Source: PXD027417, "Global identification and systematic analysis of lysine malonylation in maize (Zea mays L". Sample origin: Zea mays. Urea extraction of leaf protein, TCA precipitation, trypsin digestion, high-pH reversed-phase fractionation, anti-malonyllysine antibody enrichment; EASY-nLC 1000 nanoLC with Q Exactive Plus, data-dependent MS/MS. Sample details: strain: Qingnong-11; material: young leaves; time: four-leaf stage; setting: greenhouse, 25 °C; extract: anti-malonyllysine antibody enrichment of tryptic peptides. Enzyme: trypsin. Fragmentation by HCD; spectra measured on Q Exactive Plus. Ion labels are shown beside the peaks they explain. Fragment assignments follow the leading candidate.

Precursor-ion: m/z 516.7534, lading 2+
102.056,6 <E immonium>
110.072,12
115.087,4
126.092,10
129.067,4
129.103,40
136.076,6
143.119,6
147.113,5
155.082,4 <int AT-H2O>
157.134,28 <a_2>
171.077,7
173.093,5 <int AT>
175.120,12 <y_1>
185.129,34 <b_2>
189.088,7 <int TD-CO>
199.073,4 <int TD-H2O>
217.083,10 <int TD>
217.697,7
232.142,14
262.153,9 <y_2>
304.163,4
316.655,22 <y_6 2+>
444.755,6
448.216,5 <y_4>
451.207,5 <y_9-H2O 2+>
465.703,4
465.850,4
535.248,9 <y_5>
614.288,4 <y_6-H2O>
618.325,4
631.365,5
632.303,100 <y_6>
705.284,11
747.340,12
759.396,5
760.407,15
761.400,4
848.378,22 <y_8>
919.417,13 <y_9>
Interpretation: IATDPSGESR [99%]
Theoretical neutral mass: 1031.4884 Da | Observed mass: 1031.492 Da | Order not shown by the fragments: T3-D4, G7-E8